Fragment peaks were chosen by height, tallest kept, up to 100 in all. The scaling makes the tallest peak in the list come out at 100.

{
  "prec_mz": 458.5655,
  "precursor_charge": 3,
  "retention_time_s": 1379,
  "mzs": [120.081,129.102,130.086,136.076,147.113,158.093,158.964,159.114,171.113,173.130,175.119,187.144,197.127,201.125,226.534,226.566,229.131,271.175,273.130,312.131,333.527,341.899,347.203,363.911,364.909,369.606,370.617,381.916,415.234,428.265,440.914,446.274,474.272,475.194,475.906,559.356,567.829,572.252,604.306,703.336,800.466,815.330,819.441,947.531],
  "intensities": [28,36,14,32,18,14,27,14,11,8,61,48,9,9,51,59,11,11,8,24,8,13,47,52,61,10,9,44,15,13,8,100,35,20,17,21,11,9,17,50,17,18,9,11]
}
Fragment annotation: 175.12 y1 +R; 347.20 y3 +TA; 446.27 y4 +V; 559.36 y5 +I; 312.13 b3 +SSH; 475.19 b4 +Y; 572.25 b5 +P; 815.33 b7 +NE; 158.09 y1-NH3; 229.13 y2-NH3; 428.27 y4-H2O; 271.18 y5-H2O 2+; 136.08 Y immonium
Putative peptide: SSHYPNEIVTAR, probability 99%
Modifications: none; Calculated monoisotopic mass: 1372.6735 Da; From protein: glutamine--fructose-6-phosphate transaminase (isomerizing) (FOMPIDRAFT_1025697, S8F1D6); Order taken from the database: S1-H3, N6-E7, T10-A11

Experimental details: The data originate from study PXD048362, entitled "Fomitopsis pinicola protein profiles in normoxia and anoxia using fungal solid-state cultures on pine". Sample organism: Fomitopsis pinicola. Digest: trypsin. Data were collected on Orbitrap Exploris 480.